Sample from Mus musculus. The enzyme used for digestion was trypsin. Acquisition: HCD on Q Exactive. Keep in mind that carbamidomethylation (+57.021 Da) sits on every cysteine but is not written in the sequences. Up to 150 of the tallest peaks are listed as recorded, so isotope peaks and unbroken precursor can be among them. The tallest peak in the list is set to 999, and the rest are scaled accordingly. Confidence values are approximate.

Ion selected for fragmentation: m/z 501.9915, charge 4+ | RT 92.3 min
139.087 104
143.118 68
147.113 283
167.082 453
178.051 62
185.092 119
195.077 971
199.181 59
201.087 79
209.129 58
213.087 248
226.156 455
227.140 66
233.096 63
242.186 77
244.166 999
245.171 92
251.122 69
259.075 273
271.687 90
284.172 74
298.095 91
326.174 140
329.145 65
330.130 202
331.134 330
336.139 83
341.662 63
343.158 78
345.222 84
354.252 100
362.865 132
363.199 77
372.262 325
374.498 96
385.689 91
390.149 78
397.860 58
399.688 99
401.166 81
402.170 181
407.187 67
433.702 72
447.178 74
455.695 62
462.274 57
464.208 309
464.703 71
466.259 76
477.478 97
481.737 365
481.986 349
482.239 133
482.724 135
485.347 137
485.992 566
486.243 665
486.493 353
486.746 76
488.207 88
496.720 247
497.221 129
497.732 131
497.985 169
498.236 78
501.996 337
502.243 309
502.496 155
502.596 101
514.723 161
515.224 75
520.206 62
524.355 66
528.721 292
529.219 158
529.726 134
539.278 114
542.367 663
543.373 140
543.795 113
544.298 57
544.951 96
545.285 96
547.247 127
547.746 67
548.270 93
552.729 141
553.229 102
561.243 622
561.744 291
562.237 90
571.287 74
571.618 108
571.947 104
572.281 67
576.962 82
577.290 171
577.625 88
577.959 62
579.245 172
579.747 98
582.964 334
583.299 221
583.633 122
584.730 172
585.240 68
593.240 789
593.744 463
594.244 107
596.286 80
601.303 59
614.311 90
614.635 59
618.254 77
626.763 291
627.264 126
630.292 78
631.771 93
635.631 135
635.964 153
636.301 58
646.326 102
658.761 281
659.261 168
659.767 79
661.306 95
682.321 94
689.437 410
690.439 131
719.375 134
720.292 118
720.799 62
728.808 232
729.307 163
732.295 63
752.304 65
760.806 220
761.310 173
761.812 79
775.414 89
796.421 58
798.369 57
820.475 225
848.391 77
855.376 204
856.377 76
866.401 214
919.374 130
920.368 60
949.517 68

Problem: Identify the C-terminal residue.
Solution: K, lysine.

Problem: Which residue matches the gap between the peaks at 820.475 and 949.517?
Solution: The spacing of 129.042 matches glutamate (E), whose residue mass is 129.043.

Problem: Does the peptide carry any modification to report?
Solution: Yes (cyclisation to pyroglutamate on the N-terminus and oxidation on M2).

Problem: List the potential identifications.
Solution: [Gln->pyro-Glu]-QM[Oxidation]NQRFDHEMFGLKPK
Conf.: confident

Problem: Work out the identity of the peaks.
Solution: 244.166 y2 | 195.077 b2-CH4SO | 593.240 b9++ | 486.243 precursor-CH4SO++++ isotope | 542.367 y5 | 485.992 precursor-CH4SO++++ | 593.744 b9++ isotope | 226.156 y2-H2O | 689.437 y6 | 486.493 precursor-CH4SO++++ 2nd isotope | 582.964 y14+++ | 372.262 y3 | 528.721 b8++ | 147.113 y1 | 658.761 b10++ | 259.075 b2 | 820.475 y7 | 583.299 y14+++ isotope | 760.806 b12++ | 855.376 b7-CH4SO | 761.310 b12++ isotope | 584.730 b9-NH3++ | 497.985 precursor-NH3++++ isotope | 659.261 b10++ isotope | 529.219 b8++ isotope | 543.373 y5 isotope | 485.347 y4 | 362.865 y9+++ | 497.732 precursor-NH3++++ | 690.439 y6 isotope | 919.374 b7 | 583.633 y14+++ 2nd isotope | 543.795 y9++ | 594.244 b9++ 2nd isotope | 354.252 y3-H2O | 544.951 y13+++ | 545.285 y13+++ isotope | 245.171 y2 isotope | 271.687 y5++ | 345.222 y6++ | 336.139 int(MFG) | 659.767 b10++ 2nd isotope | 761.812 b12++ 2nd isotope | 498.236 precursor-NH3++++ 2nd isotope | 363.199 y9+++ isotope | 466.259 y8-H2O++ | 856.377 b7-CH4SO isotope | 486.746 precursor-CH4SO++++ 3rd isotope | 949.517 y8 | 227.140 y2-NH3 | 329.145 b5++ | 732.295 b11++ | 520.206 b8-NH3++ | 601.303 y10++ | 544.298 y9++ isotope

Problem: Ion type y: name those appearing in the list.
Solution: y1, y2, y3, y4, y5, y6, y7, y8, y9, y10, y13 and y14.

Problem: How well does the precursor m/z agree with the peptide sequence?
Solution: Calculated m/z: 501.9909; error: +1.1 ppm.

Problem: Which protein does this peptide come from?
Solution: Flavin-containing monooxygenase 5 (Fmo5, P97872), residues 260 to 275.